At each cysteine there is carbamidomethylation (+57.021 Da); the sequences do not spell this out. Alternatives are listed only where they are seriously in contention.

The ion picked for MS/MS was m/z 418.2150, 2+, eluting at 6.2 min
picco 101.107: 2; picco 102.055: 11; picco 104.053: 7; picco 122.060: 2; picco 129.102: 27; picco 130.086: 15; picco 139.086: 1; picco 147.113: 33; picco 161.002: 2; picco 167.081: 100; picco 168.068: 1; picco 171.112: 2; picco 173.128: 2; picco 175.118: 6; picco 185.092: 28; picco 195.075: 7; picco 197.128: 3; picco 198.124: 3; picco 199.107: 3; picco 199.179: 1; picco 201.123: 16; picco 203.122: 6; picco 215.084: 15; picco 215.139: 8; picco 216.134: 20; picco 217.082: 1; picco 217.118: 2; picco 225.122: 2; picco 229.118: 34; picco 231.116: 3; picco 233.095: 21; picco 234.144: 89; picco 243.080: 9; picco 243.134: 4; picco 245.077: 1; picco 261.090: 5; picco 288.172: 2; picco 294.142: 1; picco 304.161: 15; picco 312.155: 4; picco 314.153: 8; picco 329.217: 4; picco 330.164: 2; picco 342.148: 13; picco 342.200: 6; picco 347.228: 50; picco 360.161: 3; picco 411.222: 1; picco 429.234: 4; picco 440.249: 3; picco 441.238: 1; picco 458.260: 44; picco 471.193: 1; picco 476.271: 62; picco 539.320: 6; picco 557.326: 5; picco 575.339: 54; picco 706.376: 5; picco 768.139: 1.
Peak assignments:
| m/z | ion |
|---|---|
| 147.113 | y1 |
| 234.144 | y2 |
| 347.228 | y3 |
| 476.271 | y4 |
| 575.339 | y5 |
| 288.172 | y5^2 |
| 706.376 | y6 |
| 261.090 | b2 |
| 360.161 | b3 |
| 129.102 | y1-18 |
| 130.086 | y1-17 |
| 216.134 | y2-18 |
| 217.118 | y2-17 |
| 329.217 | y3-18 |
| 458.260 | y4-18 |
| 557.326 | y5-18 |
| 243.080 | b2-18 |
| 342.148 | b3-18 |
| 471.193 | b4-18 |
| 102.055 | a1 |
| 233.095 | a2 |
| 173.128 | LS-28 internal |
| 201.123 | LS internal |
| 203.122 | MV-28 internal |
| 215.139 | EL-28 internal |
| 225.122 | EL-18 internal |
| 229.118 | VE internal |
| 231.116 | MV internal |
| 243.134 | EL internal |
| 312.155 | ELS-18 internal |
| 330.164 | ELS internal |
| 342.200 | VEL internal |
| 429.234 | VELS internal |
| 101.107 | imm K |
| 104.053 | imm M |
Call: EMVELSK
Confidence: 0.99
Runners-up: none
PTMs: none
Matched intensity: 73%
Bond coverage: 6 of 6
Observed mass: 834.415 Da

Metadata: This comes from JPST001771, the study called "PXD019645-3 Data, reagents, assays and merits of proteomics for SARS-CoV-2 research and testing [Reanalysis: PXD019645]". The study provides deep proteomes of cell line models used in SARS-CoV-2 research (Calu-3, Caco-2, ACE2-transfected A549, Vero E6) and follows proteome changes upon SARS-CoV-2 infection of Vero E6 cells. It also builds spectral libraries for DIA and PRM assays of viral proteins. Conditions of this sample: material: cells. Peptides were produced with trypsin as the protease. The instrument used was Orbitrap Fusion Lumos.